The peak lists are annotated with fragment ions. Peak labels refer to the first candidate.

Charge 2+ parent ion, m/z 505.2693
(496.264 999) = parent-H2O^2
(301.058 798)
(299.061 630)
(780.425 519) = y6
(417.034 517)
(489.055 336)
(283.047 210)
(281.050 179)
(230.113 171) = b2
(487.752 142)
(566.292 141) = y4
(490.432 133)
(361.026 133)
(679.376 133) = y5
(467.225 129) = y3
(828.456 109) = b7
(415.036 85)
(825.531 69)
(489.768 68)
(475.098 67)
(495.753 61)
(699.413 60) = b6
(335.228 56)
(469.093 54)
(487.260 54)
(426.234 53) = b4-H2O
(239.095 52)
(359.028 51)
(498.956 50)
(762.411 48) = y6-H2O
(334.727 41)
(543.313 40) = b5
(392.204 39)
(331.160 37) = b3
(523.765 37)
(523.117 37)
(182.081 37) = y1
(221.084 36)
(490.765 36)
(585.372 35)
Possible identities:
1. TQTLVREY - confident
Mods: none | Calculated monoisotopic mass: 1008.5240 Da | Bonds covered: 6 of 7 | Protein's organism: Homo sapiens | Precursor neutral mass: 1008.524 Da | Residues the ladder does not order: T1-Q2

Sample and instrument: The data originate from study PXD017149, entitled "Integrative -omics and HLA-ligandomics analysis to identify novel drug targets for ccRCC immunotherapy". In terms of species, the sample is from Homo sapiens. Experimental condition: material: kidney tumor tissue; clinical group: clear cell renal cell carcinoma. No protease step here; the peptides were measured undigested. Measured on LTQ Orbitrap (CID).